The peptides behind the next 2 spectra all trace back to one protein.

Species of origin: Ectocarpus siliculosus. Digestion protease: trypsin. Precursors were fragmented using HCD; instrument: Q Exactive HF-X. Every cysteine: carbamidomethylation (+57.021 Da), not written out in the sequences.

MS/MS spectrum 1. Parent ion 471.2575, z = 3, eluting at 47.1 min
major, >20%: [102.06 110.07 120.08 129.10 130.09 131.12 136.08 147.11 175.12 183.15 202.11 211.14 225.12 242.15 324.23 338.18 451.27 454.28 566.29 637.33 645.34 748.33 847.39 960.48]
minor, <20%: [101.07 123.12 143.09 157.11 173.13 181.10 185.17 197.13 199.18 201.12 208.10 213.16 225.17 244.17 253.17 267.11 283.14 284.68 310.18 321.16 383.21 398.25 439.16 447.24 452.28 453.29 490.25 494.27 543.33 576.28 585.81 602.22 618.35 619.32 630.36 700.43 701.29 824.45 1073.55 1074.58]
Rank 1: LQPLIVGDEHYK
Confidence in the match: 0.99
Not ruled out: nothing close
Ions assigned: 101.07 (immonium Q), 102.06 (immonium E), 110.07 (immonium H), 129.10 (y1-H2O), 130.09 (y1-NH3), 136.08 (immonium Y), 147.11 (y1), 225.12 (b2-NH3), 242.15 (b2), 310.18 (y2), 324.23 (PLI internal), 576.28 (y4), 585.81 (y10++), 748.33 (y6), 847.39 (y7), 960.48 (y8), 1073.55 (y9)

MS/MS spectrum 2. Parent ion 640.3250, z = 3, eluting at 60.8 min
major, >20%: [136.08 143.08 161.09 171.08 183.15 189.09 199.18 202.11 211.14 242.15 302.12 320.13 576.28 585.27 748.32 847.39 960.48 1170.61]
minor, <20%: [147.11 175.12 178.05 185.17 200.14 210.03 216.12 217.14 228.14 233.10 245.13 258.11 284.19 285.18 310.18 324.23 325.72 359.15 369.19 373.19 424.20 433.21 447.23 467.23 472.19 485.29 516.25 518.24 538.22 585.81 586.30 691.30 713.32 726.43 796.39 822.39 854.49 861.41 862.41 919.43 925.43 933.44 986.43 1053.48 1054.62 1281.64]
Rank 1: STSTMLQPLIVGDEHYK
Confidence in the match: 0.99
Not ruled out: nothing close
Ions assigned: 136.08 (immonium Y), 147.11 (y1), 161.09 (a2), 171.08 (b2-H2O), 183.15 (PL-CO internal), 189.09 (b2), 211.14 (PL internal), 217.14 (ML-CO internal), 233.10 (TM internal), 242.15 (LQ internal), 245.13 (ML internal), 258.11 (b3-H2O), 302.12 (STM-H2O internal), 310.18 (y2), 320.13 (STM internal), 324.23 (PLI internal), 359.15 (b4-H2O), 373.19 (MLQ internal), 424.20 (y7++), 433.21 (STML internal), 447.23 (y3), 576.28 (y4), 585.81 (y10++), 691.30 (y5), 748.32 (y6), 796.39 (b15-H2O++), 847.39 (y7), 960.48 (y8), 1170.61 (y10), 1281.64 (y11-NH3)

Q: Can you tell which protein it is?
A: ATP synthase subunit beta, chloroplastic (atpB, D1J7B4).

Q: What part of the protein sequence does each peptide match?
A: STSTMLQPLIVGDEHYK (359-375), LQPLIVGDEHYK (364-375).

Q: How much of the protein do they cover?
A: The peptides include 17 of the 481 residues of the protein (4%).